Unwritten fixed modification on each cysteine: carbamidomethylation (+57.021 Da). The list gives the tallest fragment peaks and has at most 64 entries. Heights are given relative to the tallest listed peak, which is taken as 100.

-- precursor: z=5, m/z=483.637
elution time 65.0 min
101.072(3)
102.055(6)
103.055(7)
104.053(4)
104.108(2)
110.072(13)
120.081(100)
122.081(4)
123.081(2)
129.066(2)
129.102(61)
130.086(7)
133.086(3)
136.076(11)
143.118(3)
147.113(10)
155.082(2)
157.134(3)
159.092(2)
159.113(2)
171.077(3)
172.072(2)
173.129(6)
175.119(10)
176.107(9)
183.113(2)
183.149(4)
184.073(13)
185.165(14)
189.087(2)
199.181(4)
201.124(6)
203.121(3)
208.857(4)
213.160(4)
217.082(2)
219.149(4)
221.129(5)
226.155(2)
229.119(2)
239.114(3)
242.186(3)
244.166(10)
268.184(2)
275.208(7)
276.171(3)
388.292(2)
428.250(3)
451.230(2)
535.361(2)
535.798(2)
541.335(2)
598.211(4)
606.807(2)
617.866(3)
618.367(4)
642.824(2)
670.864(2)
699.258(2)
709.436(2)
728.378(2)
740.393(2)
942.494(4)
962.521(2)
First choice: FTDTHEDLDGNVKYEDFIKK
Probability correct: 90%
Share of listed intensity explained: 61%; Bonds covered: 8 of 19; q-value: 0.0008; Stretches of unproven order: F1-L8, G10-V12, Y14-D16
Ions assigned: {"102.055": "imm E", "110.072": "imm H", "120.081": "imm F", "129.102": "y1-H2O", "130.086": "y1-NH3", "136.076": "imm Y", "147.113": "y1", "172.072": "int GN", "189.087": "int TD-CO", "201.124": "int DL-CO", "217.082": "int TD", "221.129": "a2", "229.119": "int DL", "239.114": "int TH", "242.186": "int IK", "268.184": "y4 2+", "275.208": "y2", "388.292": "y3", "535.361": "y4", "535.798": "y8 2+", "670.864": "y11 2+", "728.378": "y12 2+", "942.494": "y7"}

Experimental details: Species sampled: Macrostomum lignano. Recorded for this sample: strain: DV1. Protease: trypsin. Instrument: Q Exactive (fragmentation by HCD).